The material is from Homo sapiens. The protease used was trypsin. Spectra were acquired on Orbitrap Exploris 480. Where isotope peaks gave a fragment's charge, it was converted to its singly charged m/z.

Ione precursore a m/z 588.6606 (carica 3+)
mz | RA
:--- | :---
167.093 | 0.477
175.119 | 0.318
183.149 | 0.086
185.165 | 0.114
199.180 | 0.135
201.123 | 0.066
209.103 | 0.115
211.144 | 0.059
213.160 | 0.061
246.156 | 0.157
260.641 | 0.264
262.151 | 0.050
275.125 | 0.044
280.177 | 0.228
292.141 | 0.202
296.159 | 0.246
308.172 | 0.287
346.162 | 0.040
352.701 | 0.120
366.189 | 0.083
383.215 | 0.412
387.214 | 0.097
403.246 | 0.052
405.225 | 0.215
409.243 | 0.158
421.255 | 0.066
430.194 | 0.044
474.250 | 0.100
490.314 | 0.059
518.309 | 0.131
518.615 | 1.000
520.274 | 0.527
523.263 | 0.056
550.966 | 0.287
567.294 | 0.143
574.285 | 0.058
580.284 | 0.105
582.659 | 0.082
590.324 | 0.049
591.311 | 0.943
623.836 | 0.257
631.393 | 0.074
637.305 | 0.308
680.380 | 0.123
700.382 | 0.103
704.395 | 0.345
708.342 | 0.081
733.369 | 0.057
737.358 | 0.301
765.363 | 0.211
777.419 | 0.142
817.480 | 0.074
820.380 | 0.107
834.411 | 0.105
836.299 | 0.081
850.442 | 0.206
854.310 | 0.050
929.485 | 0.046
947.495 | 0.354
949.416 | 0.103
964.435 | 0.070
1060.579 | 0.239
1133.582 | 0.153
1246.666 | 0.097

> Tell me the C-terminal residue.
It is arginine (R).

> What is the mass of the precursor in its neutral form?
1762.960 Da; that is (m/z − 1.00728) times 3.

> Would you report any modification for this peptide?
Yes, it bears carbamidomethylation on H3.

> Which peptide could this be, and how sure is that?
LPH(cam)IIGGSDLIAHHAR (probable, 90%)

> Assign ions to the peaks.
m/z 175.119: y1
m/z 246.156: y2
m/z 383.215: y3
m/z 520.274: y4
m/z 260.641: y4^2
m/z 591.311: y5
m/z 296.159: y5^2
m/z 704.395: y6
m/z 352.701: y6^2
m/z 817.480: y7
m/z 409.243: y7^2
m/z 1133.582: y11
m/z 567.294: y11^2
m/z 1246.666: y12
m/z 623.836: y12^2
m/z 680.380: y13^2
m/z 777.419: y14^2
m/z 518.615: y14^3
m/z 550.966: y15^3
m/z 211.144: b2
m/z 405.225: b3
m/z 518.309: b4
m/z 631.393: b5
m/z 947.495: b9
m/z 474.250: b9^2
m/z 1060.579: b10
m/z 366.189: y3-17
m/z 574.285: y5-17
m/z 387.214: b3-18
m/z 929.485: b9-18
m/z 183.149: a2
m/z 490.314: a4
m/z 582.659: parent-18^3
m/z 209.103: internal-AH
m/z 275.125: internal-HH
m/z 280.177: internal-H(cam)I-28
m/z 292.141: internal-PH(cam)
m/z 308.172: internal-H(cam)I
m/z 346.162: internal-AHH
m/z 421.255: internal-H(cam)II